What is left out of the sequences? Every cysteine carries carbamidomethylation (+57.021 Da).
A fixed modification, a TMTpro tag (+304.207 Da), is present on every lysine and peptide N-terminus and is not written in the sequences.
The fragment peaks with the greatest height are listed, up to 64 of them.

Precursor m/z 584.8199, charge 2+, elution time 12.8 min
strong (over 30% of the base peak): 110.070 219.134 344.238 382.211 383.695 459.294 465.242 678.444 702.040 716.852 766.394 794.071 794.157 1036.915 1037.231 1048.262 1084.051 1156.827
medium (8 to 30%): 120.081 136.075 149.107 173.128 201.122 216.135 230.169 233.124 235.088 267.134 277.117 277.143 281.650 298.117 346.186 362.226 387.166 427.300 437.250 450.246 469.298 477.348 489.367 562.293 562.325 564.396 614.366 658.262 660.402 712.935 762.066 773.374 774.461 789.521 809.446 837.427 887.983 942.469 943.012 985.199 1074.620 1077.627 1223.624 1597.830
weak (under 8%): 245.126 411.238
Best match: CPFGALSI
Confidence in the match: 70%
Neutral mass: 1167.625 Da
Labelled peaks: {"b1": 465.242, "y2": 219.134, "b4": 766.394, "imm. F": 120.081, "b2": 562.293, "y2-18": 201.122, "b5": 837.427, "a1": 437.250}

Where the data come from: The sample was taken from Homo sapiens. Recorded for this sample: run type: fraction series; material: spinal cord tissue; extract: high-pH reversed-phase peptide fraction; fraction: 05. Cleaved with trypsin. Which instrument and fragmentation? Orbitrap Astral and HCD.